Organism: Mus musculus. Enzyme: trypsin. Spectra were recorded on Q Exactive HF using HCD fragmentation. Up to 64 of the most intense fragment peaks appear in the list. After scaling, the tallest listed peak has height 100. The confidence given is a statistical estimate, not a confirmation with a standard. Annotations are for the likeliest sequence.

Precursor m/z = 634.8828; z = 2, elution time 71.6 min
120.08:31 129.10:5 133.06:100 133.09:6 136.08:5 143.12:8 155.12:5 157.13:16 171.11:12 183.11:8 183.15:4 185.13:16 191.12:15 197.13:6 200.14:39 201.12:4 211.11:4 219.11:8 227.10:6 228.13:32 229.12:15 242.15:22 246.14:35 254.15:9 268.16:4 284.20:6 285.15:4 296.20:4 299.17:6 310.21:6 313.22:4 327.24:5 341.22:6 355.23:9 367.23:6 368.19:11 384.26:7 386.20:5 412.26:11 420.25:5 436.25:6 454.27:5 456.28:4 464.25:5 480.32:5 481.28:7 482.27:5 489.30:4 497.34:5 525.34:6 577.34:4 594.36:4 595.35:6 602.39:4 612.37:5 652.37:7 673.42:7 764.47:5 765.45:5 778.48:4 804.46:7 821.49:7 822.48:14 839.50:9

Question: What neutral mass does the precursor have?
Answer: Take the m/z, subtract 1.00728, multiply what remains by 2, and you get 1267.751 Da.

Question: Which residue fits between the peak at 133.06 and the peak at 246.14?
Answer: Observed 113.08, residue mass 113.08, matched to leucine or isoleucine (L/I).

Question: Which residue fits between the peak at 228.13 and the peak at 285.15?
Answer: Here the gap is 57.02, a match for glycine (G) with its residue mass of 57.02.

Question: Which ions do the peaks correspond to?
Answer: 133.06 (y1 +N); 246.14 (y2 +L); 228.13 (b2 +NL); 285.15 (b3 +G); 386.20 (b4 +T); 612.37 (b6 +LL); 839.50 (b9 +GLG); 229.12 (y2-NH3); 299.17 (y3-H2O); 412.26 (y4-H2O); 211.11 (b2-NH3); 368.19 (b4-H2O); 481.28 (b5-H2O); 482.27 (b5-NH3); 594.36 (b6-H2O); 595.35 (b6-NH3); 652.37 (b7-NH3); 764.47 (b8-H2O); 765.45 (b8-NH3); 821.49 (b9-H2O); 822.48 (b9-NH3); 200.14 (a2); 143.12 (int. LG-CO); 157.13 (int. LA-CO); 171.11 (int. LG); 185.13 (int. LA); 242.15 (int. GLA); 284.20 (int. LLG); 341.22 (int. LGLG); 355.23 (int. LGLA)

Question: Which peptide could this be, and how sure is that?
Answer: NLGTLLGLGLALN
Reliability: 99%

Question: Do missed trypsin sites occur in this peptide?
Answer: None.

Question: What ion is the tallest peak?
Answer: It is y1 at m/z 133.06: the last residue (N), charge 1+.